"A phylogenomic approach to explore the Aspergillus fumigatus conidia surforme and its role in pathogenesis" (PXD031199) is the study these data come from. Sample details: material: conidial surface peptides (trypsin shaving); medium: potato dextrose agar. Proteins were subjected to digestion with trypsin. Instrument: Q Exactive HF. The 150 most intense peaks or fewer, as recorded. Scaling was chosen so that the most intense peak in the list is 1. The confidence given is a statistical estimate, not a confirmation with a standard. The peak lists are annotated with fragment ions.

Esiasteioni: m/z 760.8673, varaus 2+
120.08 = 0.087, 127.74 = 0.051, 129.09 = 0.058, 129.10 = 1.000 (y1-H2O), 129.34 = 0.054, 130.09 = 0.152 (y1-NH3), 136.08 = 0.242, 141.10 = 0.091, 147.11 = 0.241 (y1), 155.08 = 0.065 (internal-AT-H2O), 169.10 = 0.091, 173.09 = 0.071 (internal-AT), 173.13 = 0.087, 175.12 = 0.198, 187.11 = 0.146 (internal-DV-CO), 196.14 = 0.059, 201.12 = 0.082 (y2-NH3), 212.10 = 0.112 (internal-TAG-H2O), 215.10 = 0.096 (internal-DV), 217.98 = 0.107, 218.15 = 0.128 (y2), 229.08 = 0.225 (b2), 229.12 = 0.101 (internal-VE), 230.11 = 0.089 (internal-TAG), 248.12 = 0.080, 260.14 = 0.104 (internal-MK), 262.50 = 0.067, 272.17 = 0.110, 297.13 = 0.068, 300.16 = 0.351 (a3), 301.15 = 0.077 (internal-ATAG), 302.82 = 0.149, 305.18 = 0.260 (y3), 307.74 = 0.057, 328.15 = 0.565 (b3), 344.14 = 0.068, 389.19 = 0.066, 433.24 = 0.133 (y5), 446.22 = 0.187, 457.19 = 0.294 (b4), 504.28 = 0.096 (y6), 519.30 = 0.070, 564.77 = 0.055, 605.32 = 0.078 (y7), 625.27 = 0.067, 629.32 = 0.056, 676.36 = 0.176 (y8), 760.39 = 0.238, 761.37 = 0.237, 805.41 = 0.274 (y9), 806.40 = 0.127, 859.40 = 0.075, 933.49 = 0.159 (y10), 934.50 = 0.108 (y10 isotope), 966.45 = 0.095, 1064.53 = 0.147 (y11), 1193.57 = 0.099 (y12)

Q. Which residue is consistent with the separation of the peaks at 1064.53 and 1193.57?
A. Observed 129.04, residue mass 129.04, matched to glutamate (E).

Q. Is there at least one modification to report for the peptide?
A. Yes, the peptide bears acetylation on the N-terminus.

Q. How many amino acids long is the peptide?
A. Residue count: 15.

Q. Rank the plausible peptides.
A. {"[Acetyl]-ADVEMKEATAGASAK": "almost certain, 99%"}

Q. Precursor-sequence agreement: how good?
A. theoretical_mz=760.8667; error=+0.8 ppm.

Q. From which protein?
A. RING-box protein 1 (Aud_006340, A0A8H3N6M7, Aspergillus udagawae), residues 2 to 16 (shared; other genes: 1).

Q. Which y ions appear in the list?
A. y1, y2, y3, y5, y6, y7, y8, y9, y10, y11 and y12.

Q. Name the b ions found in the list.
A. b2, b3 and b4.